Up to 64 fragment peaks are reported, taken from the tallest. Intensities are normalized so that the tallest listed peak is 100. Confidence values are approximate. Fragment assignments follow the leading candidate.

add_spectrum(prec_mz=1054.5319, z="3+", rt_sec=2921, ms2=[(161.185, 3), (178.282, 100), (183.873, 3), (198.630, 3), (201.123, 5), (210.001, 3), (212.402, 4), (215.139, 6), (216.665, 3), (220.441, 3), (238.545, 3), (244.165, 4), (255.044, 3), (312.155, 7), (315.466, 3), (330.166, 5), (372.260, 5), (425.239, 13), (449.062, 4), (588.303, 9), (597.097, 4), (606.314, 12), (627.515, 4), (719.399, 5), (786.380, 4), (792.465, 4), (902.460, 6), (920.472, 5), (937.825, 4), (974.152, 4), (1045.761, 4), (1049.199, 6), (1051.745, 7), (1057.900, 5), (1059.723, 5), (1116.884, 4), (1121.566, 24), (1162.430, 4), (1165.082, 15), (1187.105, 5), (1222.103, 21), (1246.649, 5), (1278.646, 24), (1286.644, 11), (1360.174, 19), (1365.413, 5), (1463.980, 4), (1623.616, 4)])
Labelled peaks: {"244.17": "y2 +PK", "372.26": "y3 +K", "1286.64": "y10", "1121.57": "y21++", "1165.08": "y22++ +S", "1222.10": "y23++ +N", "1278.65": "y24++ +I", "1360.17": "y25++ +Y", "330.17": "b3 +EIS", "606.31": "b5 +LY", "719.40": "b6 +I", "920.47": "b8 +NS", "1246.65": "y24-CH4SO++", "312.16": "b3-H2O", "425.24": "b4-H2O", "588.30": "b5-H2O", "902.46": "b8-H2O", "215.14": "a2", "201.12": "internal IS"}
Best hit: EISLYINSPGGSITAGMAIYDTM(ox)QFIKPK
Estimated probability: 85%
Also possible: anything else - 15%
Mods: oxidation on M23
Molecular formula: C142H225N33O44S2
Theoretical neutral mass: 3160.5825 Da
Bonds covered: 9 of 28
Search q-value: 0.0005
Protein match: ATP-dependent Clp protease proteolytic subunit (clpP, P80244)
Protein's organism: Bacillus subtilis
Precursor neutral mass: 3160.574 Da
Stretches of unproven order: E1-S3, P9-I19, Y20-I26, P28-K29

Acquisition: Sample species: Bacillus subtilis subsp. subtilis str. 168. Experimental condition: strain: 168; material: cells, soluble proteome; treatment: in-cell crosslinking with DSSO; extract: crosslinked peptides enriched by cation exchange and size exclusion chromatography. The sample was digested using trypsin. Source instrument: Orbitrap Fusion Lumos.